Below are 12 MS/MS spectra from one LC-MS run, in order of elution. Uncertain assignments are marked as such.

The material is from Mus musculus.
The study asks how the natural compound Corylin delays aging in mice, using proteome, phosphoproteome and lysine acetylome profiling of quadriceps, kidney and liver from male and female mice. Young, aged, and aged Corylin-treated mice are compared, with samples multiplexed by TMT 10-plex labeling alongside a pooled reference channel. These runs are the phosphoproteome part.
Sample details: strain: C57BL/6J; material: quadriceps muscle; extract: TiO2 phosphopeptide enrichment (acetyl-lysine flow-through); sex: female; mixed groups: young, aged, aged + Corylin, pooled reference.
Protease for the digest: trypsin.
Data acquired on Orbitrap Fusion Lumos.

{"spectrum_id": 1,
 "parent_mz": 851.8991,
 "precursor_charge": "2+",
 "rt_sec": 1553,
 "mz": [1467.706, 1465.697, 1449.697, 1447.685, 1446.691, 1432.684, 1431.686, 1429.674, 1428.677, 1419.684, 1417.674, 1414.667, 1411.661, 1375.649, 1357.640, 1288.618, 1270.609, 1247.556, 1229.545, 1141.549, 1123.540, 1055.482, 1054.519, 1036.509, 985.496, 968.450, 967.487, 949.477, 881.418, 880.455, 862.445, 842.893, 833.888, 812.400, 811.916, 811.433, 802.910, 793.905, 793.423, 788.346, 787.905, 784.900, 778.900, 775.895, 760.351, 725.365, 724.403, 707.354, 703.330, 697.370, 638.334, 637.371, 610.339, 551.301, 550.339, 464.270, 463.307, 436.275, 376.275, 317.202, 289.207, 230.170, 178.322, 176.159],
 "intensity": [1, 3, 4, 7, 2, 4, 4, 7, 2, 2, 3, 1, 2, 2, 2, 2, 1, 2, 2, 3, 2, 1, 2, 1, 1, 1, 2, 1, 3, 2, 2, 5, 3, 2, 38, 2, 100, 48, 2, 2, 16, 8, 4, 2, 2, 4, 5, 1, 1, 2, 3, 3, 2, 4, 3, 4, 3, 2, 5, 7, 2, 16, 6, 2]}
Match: (tmt)-SFSSSSS(ph)SSSSK(tmt)
P(correct): 65%
Next best: (tmt)-SFSSSS(ph)SSSSSK(tmt) (30%)
Positional isomers that this scan does not fully resolve.
Protein's organism: Mus musculus
Explained peaks (best match): y1 376.275, y2 463.307, y3 550.339, y4 637.371, y5 724.403, b1 317.202, b2 464.270, b3 551.301, b4 638.334, b5 725.365, b6 812.400, y6-H3PO4 793.423, y7-H3PO4 880.455, y8-H3PO4 967.487, y9-H3PO4 1054.519, y10-H3PO4 1141.549, y11-H3PO4 1288.618, b5-H2O 707.354, b7-H3PO4 881.418, b8-H3PO4 968.450, b9-H3PO4 1055.482, b11-H3PO4 1229.545, a1 289.207, a2 436.275, a4 610.339, a5 697.370, precursor-H3PO4 2+ 802.910, precursor-H2O 2+ 842.893, intact tag 230.170

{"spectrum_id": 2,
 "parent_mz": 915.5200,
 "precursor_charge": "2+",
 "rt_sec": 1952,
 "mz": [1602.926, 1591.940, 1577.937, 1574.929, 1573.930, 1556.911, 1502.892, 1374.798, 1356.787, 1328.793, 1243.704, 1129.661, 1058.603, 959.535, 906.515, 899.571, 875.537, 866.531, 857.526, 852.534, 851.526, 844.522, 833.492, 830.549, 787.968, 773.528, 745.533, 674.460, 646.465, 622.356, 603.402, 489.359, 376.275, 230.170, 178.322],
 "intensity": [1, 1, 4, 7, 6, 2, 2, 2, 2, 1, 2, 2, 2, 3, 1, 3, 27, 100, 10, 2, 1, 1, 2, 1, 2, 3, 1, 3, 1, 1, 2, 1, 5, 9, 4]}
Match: (tmt)-SK(tmt)VGS(ph)TENIK(tmt)
P(correct): 98%
Mods: a TMT 6/10/11-plex tag on the N-terminus, a TMT 6/10/11-plex tag on K2, phosphorylation on S5 and a TMT 6/10/11-plex tag on K10; Molecular formula: C68[13C]12H140N16[15N]3O26P; Calculated monoisotopic mass: 1829.0268 Da; Matched intensity: 67%; Protein's organism: Mus musculus
Explained peaks: y1 376.275, y2 489.359, y3 603.402, y5 833.492, b2 674.460, b3 773.528, b4 830.549, y7-H3PO4 959.535, y8-H3PO4 1058.603, b5-H3PO4 899.571, b7-H3PO4 1129.661, b8-H3PO4 1243.704, b8-H3PO4 2+ 622.356, b9-H3PO4 1356.787, a2 646.465, a3 745.533, precursor-H3PO4 2+ 866.531, precursor-H2O 2+ 906.515, intact tag 230.170

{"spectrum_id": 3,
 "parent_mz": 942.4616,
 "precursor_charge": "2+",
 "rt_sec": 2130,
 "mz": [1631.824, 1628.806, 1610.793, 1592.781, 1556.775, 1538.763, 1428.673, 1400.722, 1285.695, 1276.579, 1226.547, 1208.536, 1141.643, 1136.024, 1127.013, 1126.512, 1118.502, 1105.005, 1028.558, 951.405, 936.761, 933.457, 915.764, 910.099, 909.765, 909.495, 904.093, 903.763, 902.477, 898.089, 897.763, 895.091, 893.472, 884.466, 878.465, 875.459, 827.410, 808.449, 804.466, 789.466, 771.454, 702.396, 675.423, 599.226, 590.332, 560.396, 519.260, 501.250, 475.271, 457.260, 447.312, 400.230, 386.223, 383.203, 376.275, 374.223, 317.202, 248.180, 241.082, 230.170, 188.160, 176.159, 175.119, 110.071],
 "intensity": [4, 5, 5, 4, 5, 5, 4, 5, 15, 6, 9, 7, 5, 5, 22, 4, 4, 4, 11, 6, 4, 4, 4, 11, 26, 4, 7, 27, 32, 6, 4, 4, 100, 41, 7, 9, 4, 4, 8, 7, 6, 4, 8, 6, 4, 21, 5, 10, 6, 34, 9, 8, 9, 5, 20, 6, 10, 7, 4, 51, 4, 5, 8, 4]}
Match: (tmt)-SS(ph)DGSLSHEDLAK(tmt)
P(correct): 95%
Mods: a TMT 6/10/11-plex tag on the N-terminus, phosphorylation on S2 and a TMT 6/10/11-plex tag on K13; Molecular formula: C70[13C]8H129N18[15N]2O31P; Calculated monoisotopic mass: 1882.9079 Da; Matched intensity: 43%; Protein's organism: Mus musculus
Explained peaks: y1 376.275, y2 447.312, y3 560.396, y4 675.423, y5 804.466, y7 1028.558, y8 1141.643, y10 1285.695, y11 1400.722, b1 317.202, b3 599.226, b2-H3PO4 386.223, b3-H3PO4 501.250, b10-H3PO4 1226.547, precursor-H3PO4 2+ 893.472, precursor-H2O 2+ 933.457, imm. H 110.071, intact tag 230.170

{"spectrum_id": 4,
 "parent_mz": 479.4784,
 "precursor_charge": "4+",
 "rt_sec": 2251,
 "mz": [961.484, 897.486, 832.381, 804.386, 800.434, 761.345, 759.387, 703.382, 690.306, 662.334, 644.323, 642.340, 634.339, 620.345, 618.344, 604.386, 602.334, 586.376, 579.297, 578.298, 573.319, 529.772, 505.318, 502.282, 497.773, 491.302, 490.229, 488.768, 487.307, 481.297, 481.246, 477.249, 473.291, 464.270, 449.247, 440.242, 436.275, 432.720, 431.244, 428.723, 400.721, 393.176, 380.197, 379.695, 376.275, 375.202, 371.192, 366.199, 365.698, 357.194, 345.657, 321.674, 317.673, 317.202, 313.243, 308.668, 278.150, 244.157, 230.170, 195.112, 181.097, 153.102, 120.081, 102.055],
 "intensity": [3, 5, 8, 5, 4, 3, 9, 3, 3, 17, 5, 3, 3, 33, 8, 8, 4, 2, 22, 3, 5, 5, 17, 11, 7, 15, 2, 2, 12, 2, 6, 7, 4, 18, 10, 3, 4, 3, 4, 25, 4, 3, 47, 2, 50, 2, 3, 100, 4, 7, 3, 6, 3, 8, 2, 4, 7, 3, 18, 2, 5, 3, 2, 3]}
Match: (tmt)-SFDT(ph)PPPPM(ox)DEK(tmt)
P(correct): 99%
Mods: a TMT 6/10/11-plex tag on the N-terminus, phosphorylation on T4, oxidation on M9 and a TMT 6/10/11-plex tag on K12; Molecular formula: C76[13C]8H130N15[15N]2O29PS; Calculated monoisotopic mass: 1913.8888 Da; Matched intensity: 45%; Protein's organism: Mus musculus
Explained peaks: y1 376.275, y2 505.318, y3 620.345, y5 2+ 432.720, y6 961.484, y6 2+ 481.246, y7 2+ 529.772, y8 2+ 578.298, b1 317.202, b2 464.270, b3 579.297, y2-H2O 487.307, y2-H2O 2+ 244.157, y3-H2O 602.334, y4-CH4SO 703.382, y5-CH4SO 800.434, y5-CH4SO 2+ 400.721, y6-CH4SO 897.486, y6-CH4SO 2+ 449.247, y7-CH4SO 2+ 497.773, b4-H3PO4 662.334, b5-H3PO4 759.387, a2 436.275, imm. E 102.055, imm. F 120.081, intact tag 230.170

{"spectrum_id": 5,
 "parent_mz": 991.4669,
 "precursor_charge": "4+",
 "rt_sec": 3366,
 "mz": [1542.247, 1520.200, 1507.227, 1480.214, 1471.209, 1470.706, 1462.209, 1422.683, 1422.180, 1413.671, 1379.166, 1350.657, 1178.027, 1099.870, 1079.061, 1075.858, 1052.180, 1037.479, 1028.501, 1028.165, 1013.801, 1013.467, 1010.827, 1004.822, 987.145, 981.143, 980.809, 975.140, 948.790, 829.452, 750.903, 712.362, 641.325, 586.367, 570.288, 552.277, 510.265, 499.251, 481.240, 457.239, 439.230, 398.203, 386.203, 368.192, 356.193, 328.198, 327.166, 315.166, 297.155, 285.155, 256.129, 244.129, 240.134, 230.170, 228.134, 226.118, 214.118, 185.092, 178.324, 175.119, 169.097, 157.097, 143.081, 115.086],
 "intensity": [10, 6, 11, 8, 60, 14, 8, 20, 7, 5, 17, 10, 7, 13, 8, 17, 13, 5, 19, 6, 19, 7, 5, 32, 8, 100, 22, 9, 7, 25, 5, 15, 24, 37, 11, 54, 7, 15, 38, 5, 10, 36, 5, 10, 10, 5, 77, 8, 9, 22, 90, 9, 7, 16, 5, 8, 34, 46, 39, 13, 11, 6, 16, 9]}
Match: (ac)-AAAAATAAAAAAPS(ph)GGGGGGEEERLEEK(tmt)SEDQDLQGLR
P(correct): 55%
Next best: (ac)-AAAAATAAAAAAPSGGGGGGEEERLEEK(tmt)S(ph)EDQDLQGLR (35%)
Positional isomers that this scan does not fully resolve.
Explained peaks (best match): y1 175.119, y5 586.367, y7 829.452, y26 3+ 1013.467, b2 185.092, b3 256.129, b4 327.166, b5 398.203, b6 499.251, b7 570.288, b8 641.325, b9 712.362, y3-NH3 328.198, y16-NH3 2+ 1079.061, y23-NH3 2+ 1350.657, y24-NH3 2+ 1379.166, y25-H3PO4 2+ 1422.180, y26-H3PO4 2+ 1470.706, b6-H2O 481.240, b7-H2O 552.277, a2 157.097, a3 228.134, int(AA-CO) 115.086, int(AA) 143.081, int(AP) 169.097, int(AAA) 214.118, int(AAT-H2O) 226.118, int(AAP) 240.134, int(AAT) 244.129, int(AAAA) 285.155, int(AAAT) 315.166, intact tag 230.170, y26 3+ isotope 1013.801, y25-H3PO4 2+ isotope 1422.683

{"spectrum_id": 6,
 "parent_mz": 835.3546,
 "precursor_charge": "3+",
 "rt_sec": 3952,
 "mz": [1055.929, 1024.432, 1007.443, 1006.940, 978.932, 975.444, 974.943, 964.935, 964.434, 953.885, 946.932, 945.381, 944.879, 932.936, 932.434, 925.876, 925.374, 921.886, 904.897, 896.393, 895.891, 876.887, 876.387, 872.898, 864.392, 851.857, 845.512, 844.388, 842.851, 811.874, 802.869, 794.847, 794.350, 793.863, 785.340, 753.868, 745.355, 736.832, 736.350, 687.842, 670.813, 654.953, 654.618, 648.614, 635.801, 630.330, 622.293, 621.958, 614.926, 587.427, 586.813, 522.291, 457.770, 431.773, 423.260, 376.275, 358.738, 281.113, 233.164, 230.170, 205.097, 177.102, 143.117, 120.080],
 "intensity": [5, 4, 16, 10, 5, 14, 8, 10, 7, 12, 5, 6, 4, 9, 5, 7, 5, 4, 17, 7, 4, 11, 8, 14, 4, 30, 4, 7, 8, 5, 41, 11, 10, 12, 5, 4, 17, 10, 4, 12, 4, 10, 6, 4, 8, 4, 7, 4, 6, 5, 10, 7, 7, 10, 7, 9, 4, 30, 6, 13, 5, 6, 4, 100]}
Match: (tmt)-K(tmt)EES(ph)EESDDDM(ox)GFGLFD
P(correct): 99%
Mods: a TMT 6/10/11-plex tag on the N-terminus, a TMT 6/10/11-plex tag on K1, phosphorylation on S4 and oxidation on M11; Molecular formula: C97[13C]8H157N20[15N]2O44PS; Calculated monoisotopic mass: 2503.0391 Da; Matched intensity: 70%
Explained peaks: y2 281.113, b1 587.427, b2 2+ 358.738, b3 845.512, b3 2+ 423.260, b6 2+ 635.801, b8 2+ 736.832, b9 2+ 794.350, b10 2+ 851.857, b11 2+ 925.374, b12 2+ 953.885, b14 2+ 1055.929, b4-H3PO4 2+ 457.770, b5-H3PO4 2+ 522.291, b6-H3PO4 2+ 586.813, b7-H3PO4 2+ 630.330, b8-H3PO4 2+ 687.842, b9-H3PO4 2+ 745.355, b9-H2O 2+ 785.340, b10-H3PO4 2+ 802.869, b10-H2O 2+ 842.851, b11-H3PO4 2+ 876.387, b12-H3PO4 2+ 904.897, b12-H2O 2+ 944.879, b14-H3PO4 2+ 1006.940, int(GF-CO) 177.102, int(GF) 205.097, imm. F 120.080, intact tag 230.170, b9 2+ isotope 794.847, b11-H3PO4 2+ isotope 876.887, b11 2+ isotope 925.876, b12-H2O 2+ isotope 945.381, b14-H3PO4 2+ isotope 1007.443

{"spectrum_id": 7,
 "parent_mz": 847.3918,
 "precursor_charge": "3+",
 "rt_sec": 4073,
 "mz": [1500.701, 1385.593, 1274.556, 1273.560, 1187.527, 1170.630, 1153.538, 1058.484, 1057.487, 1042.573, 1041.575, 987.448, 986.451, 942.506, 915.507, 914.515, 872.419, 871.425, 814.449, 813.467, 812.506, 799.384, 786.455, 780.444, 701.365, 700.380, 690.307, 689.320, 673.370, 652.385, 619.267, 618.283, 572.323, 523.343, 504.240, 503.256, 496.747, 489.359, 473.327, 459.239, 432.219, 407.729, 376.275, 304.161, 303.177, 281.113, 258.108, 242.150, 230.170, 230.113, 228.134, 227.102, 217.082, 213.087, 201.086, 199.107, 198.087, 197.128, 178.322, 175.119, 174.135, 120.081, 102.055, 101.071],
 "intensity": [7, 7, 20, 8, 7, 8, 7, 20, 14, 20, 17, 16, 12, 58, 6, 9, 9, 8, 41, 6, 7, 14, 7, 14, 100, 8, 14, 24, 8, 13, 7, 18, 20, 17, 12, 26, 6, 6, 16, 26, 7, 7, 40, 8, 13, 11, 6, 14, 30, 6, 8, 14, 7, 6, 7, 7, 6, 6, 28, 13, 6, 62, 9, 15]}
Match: (tmt)-NDLQLQVQSEADS(ph)LADAEER
P(correct): 99%
Mods: a TMT 6/10/11-plex tag on the N-terminus and phosphorylation on S13; Molecular formula: C98[13C]4H168N28[15N]O44P; Calculated monoisotopic mass: 2539.1642 Da; Matched intensity: 19%
Explained peaks: y1 175.119, y2 304.161, y4 504.240, y5 619.267, y6 690.307, b2 459.239, b3 572.323, b4 700.380, b5 813.467, y12-H3PO4 1274.556, imm. Q 101.071, imm. E 102.055, intact tag 230.170

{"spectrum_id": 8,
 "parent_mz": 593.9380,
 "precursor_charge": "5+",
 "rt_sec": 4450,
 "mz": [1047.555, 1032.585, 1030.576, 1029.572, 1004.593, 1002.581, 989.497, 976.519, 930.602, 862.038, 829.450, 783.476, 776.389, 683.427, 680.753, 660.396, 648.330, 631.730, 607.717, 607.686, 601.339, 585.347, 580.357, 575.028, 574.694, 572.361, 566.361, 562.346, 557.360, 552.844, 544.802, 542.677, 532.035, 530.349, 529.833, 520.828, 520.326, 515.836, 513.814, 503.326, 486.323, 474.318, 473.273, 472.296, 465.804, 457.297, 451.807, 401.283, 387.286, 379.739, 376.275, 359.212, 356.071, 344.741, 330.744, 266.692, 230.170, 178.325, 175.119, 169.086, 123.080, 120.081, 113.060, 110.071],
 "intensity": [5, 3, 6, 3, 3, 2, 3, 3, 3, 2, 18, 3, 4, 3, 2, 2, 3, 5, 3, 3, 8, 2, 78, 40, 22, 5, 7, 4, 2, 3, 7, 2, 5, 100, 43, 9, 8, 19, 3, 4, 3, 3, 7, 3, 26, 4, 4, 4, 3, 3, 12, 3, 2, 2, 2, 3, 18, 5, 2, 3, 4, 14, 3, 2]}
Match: (tmt)-EIELDFAVPLK(tmt)DVT(ph)VPEK(tmt)R
P(correct): 90%
Mods: a TMT 6/10/11-plex tag on the N-terminus, a TMT 6/10/11-plex tag on K11, phosphorylation on T14 and a TMT 6/10/11-plex tag on K18; Molecular formula: C124[13C]12H225N27[15N]3O40P; Calculated monoisotopic mass: 2964.6546 Da; Matched intensity: 17%; Protein's organism: Mus musculus
Explained peaks: y1 175.119, y2 2+ 266.692, y4 2+ 379.739, b1 359.212, b2 472.296, b3 601.339, b5 829.450, b6 976.519, b7 1047.555, y7-H3PO4 2+ 520.326, imm. F 120.081, intact tag 230.170, y7-H3PO4 2+ isotope 520.828

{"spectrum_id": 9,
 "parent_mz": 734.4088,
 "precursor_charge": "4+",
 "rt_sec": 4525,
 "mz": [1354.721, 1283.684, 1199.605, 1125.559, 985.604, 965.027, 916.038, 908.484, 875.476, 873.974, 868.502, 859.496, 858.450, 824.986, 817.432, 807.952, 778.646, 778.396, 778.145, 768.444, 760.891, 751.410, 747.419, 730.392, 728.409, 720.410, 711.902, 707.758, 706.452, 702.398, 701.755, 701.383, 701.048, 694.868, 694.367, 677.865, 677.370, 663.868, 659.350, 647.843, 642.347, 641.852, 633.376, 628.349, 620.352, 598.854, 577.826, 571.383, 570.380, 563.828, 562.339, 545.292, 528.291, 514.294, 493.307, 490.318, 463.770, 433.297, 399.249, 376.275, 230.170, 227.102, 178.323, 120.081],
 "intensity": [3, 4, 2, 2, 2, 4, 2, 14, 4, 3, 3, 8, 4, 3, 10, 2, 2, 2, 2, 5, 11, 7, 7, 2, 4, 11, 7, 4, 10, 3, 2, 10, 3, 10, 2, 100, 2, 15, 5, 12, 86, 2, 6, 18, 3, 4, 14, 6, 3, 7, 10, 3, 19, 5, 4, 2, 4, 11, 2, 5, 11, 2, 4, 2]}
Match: (tmt)-ETK(tmt)VS(ph)PNPELLSLLQNAEGK(tmt)
P(correct): 90%
Next best: (tmt)-ET(ph)K(tmt)VSPNPELLSLLQNAEGK(tmt) (5%)
Positional isomers that this scan does not fully resolve.
Mods: a TMT 6/10/11-plex tag on the N-terminus, a TMT 6/10/11-plex tag on K3, phosphorylation on S5 and a TMT 6/10/11-plex tag on K20; Molecular formula: C118[13C]12H220N28[15N]3O42P; Calculated monoisotopic mass: 2933.6083 Da; Matched intensity: 26%; Protein's organism: Mus musculus
Explained peaks (best match): y1 376.275, y2 433.297, y3 562.339, y4 633.376, y5 747.419, y6 875.476, b7 2+ 647.843, b9 2+ 760.891, b10 2+ 817.432, b11 2+ 873.974, y5-NH3 730.392, y6-NH3 858.450, b5-H3PO4 985.604, b5-H3PO4 2+ 493.307, b7-H3PO4 2+ 598.854, b9-H3PO4 2+ 711.902, b10-H3PO4 2+ 768.444, b11-H3PO4 2+ 824.986, b12-H3PO4 2+ 868.502, b12-H2O 2+ 908.484, b13-H2O 2+ 965.027, intact tag 230.170

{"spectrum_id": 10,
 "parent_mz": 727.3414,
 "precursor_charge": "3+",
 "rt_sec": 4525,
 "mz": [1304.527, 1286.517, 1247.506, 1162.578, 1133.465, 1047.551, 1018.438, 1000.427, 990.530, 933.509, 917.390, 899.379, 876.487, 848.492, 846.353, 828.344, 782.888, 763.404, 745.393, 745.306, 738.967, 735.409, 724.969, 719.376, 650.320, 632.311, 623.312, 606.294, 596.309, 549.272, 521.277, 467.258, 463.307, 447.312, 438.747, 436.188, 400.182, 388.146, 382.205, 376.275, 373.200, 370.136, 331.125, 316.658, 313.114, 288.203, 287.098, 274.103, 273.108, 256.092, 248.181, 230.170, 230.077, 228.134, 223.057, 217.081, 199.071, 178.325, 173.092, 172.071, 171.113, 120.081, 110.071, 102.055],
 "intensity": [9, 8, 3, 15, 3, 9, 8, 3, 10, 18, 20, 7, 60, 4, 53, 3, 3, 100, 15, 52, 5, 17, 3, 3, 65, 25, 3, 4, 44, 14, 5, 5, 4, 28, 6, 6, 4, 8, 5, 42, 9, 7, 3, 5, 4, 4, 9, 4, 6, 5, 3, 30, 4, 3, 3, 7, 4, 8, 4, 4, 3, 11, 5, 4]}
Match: (tmt)-GC(mmts)ITIIGGGDTATC(mmts)C(mmts)AK(tmt)
P(correct): 99%
Mods: a TMT 6/10/11-plex tag on the N-terminus, methylthio (MMTS) blocking on C2, methylthio (MMTS) blocking on C14, methylthio (MMTS) blocking on C15 and a TMT 6/10/11-plex tag on K17; Molecular formula: C82[13C]8H156N20[15N]2O27S6; Calculated monoisotopic mass: 2179.0044 Da; Matched intensity: 85%; Protein's organism: Mus musculus
Explained peaks: y1 376.275, y2 447.312, y3 596.309, y4 745.306, y5 846.353, y6 917.390, y7 1018.438, y8 1133.465, y10 1247.506, y11 1304.527, b2 436.188, b3 549.272, b4 650.320, b5 763.404, b6 876.487, b7 933.509, b8 990.530, b9 1047.551, b10 1162.578, y5-H2O 828.344, y6-H2O 899.379, y7-H2O 1000.427, y11-H2O 1286.517, b4-H2O 632.311, b5-H2O 745.393, a3 521.277, a5 735.409, a6 848.492, int(IG) 171.113, int(GGG) 172.071, int(TA) 173.092, int(DT-H2O) 199.071, int(DT) 217.081, int(IGG) 228.134, int(GGD) 230.077, int(GDT-H2O) 256.092, int(GDT) 274.103, int(GGGD) 287.098, int(GGDT) 331.125, intact tag 230.170

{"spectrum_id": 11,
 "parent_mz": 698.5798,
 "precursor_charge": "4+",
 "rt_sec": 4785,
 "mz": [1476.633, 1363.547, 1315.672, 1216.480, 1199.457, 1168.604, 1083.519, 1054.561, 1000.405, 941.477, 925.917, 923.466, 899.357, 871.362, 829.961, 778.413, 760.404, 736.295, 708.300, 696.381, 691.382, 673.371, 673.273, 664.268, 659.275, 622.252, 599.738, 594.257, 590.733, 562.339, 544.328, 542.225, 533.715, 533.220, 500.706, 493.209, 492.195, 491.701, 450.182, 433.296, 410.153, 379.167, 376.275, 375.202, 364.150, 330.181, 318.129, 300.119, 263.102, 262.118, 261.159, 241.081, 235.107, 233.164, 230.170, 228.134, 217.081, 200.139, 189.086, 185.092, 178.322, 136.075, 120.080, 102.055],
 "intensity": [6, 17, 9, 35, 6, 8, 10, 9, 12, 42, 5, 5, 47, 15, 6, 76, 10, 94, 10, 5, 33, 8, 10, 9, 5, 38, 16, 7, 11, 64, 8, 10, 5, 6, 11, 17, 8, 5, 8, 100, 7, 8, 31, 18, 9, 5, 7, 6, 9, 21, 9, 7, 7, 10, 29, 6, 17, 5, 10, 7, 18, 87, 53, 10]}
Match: (tmt)-C(mmts)NENYTTDFIFNLYSEEGK(tmt)
P(correct): 99%
Mods: a TMT 6/10/11-plex tag on the N-terminus, methylthio (MMTS) blocking on C1 and a TMT 6/10/11-plex tag on K19; Molecular formula: C118[13C]8H185N25[15N]2O40S2; Calculated monoisotopic mass: 2790.2923 Da; Matched intensity: 86%; Protein's organism: Mus musculus
Explained peaks: y1 376.275, y2 433.296, y3 562.339, y4 691.382, y5 778.413, y6 941.477, y7 1054.561, y8 1168.604, y9 1315.672, b1 379.167, b2 493.209, b3 622.252, b4 736.295, b5 899.357, b6 1000.405, b8 1216.480, b9 1363.547, b10 1476.633, y3-H2O 544.328, y4-H2O 673.371, y5-H2O 760.404, y6-H2O 923.466, b8-NH3 1199.457, a3 594.257, a4 708.300, a5 871.362, int(TD-CO) 189.086, int(NL-CO) 200.139, int(TD) 217.081, int(NL) 228.134, int(FI-CO) 233.164, int(DF-CO) 235.107, int(FI) 261.159, int(FN) 262.118, int(DF) 263.102, int(TTD-H2O) 300.119, int(TTD) 318.129, int(TDF) 364.150, int(IFN) 375.202, imm. E 102.055, imm. F 120.080, imm. Y 136.075, intact tag 230.170

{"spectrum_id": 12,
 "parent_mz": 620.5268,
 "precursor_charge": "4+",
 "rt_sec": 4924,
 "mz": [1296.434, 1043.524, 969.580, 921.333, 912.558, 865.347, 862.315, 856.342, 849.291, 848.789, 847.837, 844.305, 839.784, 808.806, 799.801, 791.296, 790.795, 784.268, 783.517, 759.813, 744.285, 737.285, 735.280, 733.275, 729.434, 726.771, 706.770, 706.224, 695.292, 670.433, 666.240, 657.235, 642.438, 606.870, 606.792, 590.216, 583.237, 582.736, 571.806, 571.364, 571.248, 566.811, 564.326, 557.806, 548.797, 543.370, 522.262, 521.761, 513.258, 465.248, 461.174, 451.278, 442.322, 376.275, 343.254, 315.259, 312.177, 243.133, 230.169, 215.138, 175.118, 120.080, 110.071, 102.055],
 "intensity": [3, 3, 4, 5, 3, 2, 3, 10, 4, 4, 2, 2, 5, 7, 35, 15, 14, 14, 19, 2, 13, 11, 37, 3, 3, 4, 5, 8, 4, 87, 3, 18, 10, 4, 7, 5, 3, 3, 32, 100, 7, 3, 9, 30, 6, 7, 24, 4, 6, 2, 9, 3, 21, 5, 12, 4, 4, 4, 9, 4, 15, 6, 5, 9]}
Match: (tmt)-LVEVLEGVC(mmts)SRS(ph)DFEC(mmts)HR
P(correct): 75%
Next best: (tmt)-LVEVLEGVC(mmts)S(ph)RSDFEC(mmts)HR (20%)
Positional isomers that this scan does not fully resolve.
Protein's organism: Mus musculus
Explained peaks (best match): y1 175.118, y2 312.177, y3 461.174, y4 590.216, y5 737.285, y10 2+ 706.224, y12 2+ 784.268, y13 2+ 848.789, b1 343.254, b2 442.322, b3 571.364, b4 670.433, b5 783.517, b6 912.558, b7 969.580, y7-H3PO4 921.333, y9-H3PO4 2+ 582.736, y10-H3PO4 2+ 657.235, y11-H3PO4 2+ 706.770, y12-H3PO4 2+ 735.280, y13-H3PO4 2+ 799.801, y13-H2O 2+ 839.784, y14-H3PO4 2+ 856.342, a1 315.259, a3 543.370, a4 642.438, int(LE-CO) 215.138, int(LE) 243.133, imm. E 102.055, imm. H 110.071, imm. F 120.080, intact tag 230.169, y9-H3PO4 2+ isotope 583.237, y13 2+ isotope 849.291